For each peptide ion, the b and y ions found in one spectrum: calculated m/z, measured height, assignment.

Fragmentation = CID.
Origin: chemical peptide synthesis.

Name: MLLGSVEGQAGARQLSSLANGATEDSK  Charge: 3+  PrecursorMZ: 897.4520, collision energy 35
BEGIN PEAKS
m/z 349.172: 50 "y3"
m/z 358.216: 70 "b3"
m/z 415.237: 40 "b4"
m/z 478.214: 60 "y4"
m/z 502.269: 30 "b5"
m/z 503.246: 10 "y10^2"
m/z 546.762: 20 "y11^2"
m/z 579.262: 160 "y5"
m/z 590.278: 10 "y12^2"
m/z 601.338: 60 "b6"
m/z 635.832: 40 "b13^2"
m/z 650.299: 90 "y6"
m/z 699.862: 280 "b14^2"
m/z 707.321: 290 "y7"
m/z 710.849: 60 "y14^2"
m/z 730.380: 90 "b7"
m/z 756.404: 470 "b15^2"
m/z 787.402: 40 "b8"
m/z 788.900: 110 "y15^2"
m/z 799.920: 250 "b16^2"
m/z 821.364: 609 "y8"
m/z 824.418: 90 "y16^2"
m/z 843.436: 140 "b17^2"
m/z 852.929: 320 "y17^2"
m/z 888.448: 180 "y18^2"
m/z 915.460: 20 "b9"
m/z 935.496: 360 "b19^2"
m/z 952.477: 70 "y19^2"
m/z 980.988: 529 "y20^2"
m/z 986.498: 90 "b10"
m/z 992.518: 230 "b20^2"
m/z 1005.485: 130 "y10"
m/z 1021.028: 70 "b21^2"
m/z 1043.519: 30 "b11"
m/z 1045.509: 709 "y21^2"
m/z 1056.547: 230 "b22^2"
m/z 1092.517: 270 "y11"
m/z 1095.043: 330 "y22^2"
m/z 1107.071: 170 "b23^2"
m/z 1114.556: 60 "b12"
m/z 1138.559: 330 "y23^2"
m/z 1167.070: 999 "y24^2"
m/z 1171.592: 100 "b24^2"
m/z 1179.549: 440 "y12"
m/z 1223.612: 669 "y25^2"
m/z 1229.106: 170 "b25^2"
m/z 1270.657: 40 "b13"
m/z 1272.622: 100 "b26^2"
m/z 1280.154: 70 "y26^2"
m/z 1292.633: 40 "y13"
m/z 1511.800: 20 "b15"
END PEAKS

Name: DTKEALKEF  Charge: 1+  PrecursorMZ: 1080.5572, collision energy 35
BEGIN PEAKS
m/z 423.224: 48 "y3"
m/z 474.219: 72 "b4"
m/z 536.308: 60 "y4"
m/z 545.257: 144 "b5"
m/z 607.345: 96 "y5"
m/z 658.341: 746 "b6"
m/z 736.388: 96 "y6"
m/z 786.436: 626 "b7"
m/z 864.483: 120 "y7"
m/z 915.478: 999 "b8"
m/z 965.530: 650 "y8"
END PEAKS

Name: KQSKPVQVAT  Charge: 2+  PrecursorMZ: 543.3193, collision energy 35
BEGIN PEAKS
m/z 191.103: 20 "y2"
m/z 257.161: 50 "b2"
m/z 290.171: 20 "y3"
m/z 334.708: 30 "b6^2"
m/z 344.193: 70 "b3"
m/z 398.737: 40 "b7^2"
m/z 418.230: 40 "y4"
m/z 448.272: 410 "b8^2"
m/z 472.288: 230 "b4"
m/z 479.272: 40 "y9^2"
m/z 483.790: 999 "b9^2"
m/z 517.298: 30 "y5"
m/z 614.351: 150 "y6"
m/z 668.409: 100 "b6"
m/z 742.446: 30 "y7"
m/z 796.468: 120 "b7"
m/z 829.478: 160 "y8"
m/z 895.536: 60 "b8"
m/z 957.536: 210 "y9"
m/z 966.573: 20 "b9"
END PEAKS

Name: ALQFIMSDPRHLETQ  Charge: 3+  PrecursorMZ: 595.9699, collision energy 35
BEGIN PEAKS
m/z 185.128: 30 "b2"
m/z 248.124: 20 "y2"
m/z 313.187: 80 "b3"
m/z 314.158: 20 "y5^2"
m/z 440.735: 420 "y7^2"
m/z 460.255: 50 "b4"
m/z 490.251: 20 "y4"
m/z 498.249: 100 "y8^2"
m/z 541.765: 170 "y9^2"
m/z 573.340: 110 "b5"
m/z 580.300: 10 "b10^2"
m/z 607.285: 250 "y10^2"
m/z 627.310: 10 "y5"
m/z 648.830: 10 "b11^2"
m/z 663.827: 280 "y11^2"
m/z 704.380: 60 "b6"
m/z 705.372: 40 "b12^2"
m/z 737.361: 999 "y12^2"
m/z 769.893: 50 "b13^2"
m/z 791.412: 50 "b7"
m/z 801.391: 999 "y13^2"
m/z 820.417: 120 "b14^2"
m/z 880.464: 20 "y7"
m/z 906.439: 40 "b8"
END PEAKS

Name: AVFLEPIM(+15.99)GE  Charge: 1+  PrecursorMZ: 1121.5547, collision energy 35
BEGIN PEAKS
m/z 352.117: 40 "y3"
m/z 465.201: 10 "y4"
m/z 560.308: 50 "b5"
m/z 562.254: 999 "y5"
m/z 657.361: 10 "b6"
m/z 691.297: 110 "y6"
m/z 770.445: 100 "b7"
m/z 804.381: 100 "y7"
m/z 917.480: 320 "b8"
m/z 951.449: 180 "y8"
m/z 974.502: 220 "b9"
END PEAKS

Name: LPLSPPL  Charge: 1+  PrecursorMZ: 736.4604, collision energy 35
BEGIN PEAKS
m/z 229.155: 130 "y2"
m/z 324.228: 10 "b3"
m/z 326.207: 999 "y3"
m/z 411.260: 70 "b4"
m/z 413.239: 150 "y4"
m/z 508.313: 70 "b5"
m/z 605.366: 30 "b6"
m/z 623.376: 70 "y6"
END PEAKS

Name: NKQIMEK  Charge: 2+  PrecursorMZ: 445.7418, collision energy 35
BEGIN PEAKS
m/z 147.113: 130 "y1"
m/z 243.145: 239 "b2"
m/z 276.155: 130 "y2"
m/z 371.204: 152 "b3"
m/z 372.689: 65 "b6^2"
m/z 388.720: 652 "y6^2"
m/z 407.196: 261 "y3"
m/z 484.288: 109 "b4"
m/z 520.280: 369 "y4"
m/z 615.328: 130 "b5"
m/z 648.339: 999 "y5"
m/z 744.371: 217 "b6"
m/z 776.433: 43 "y6"
END PEAKS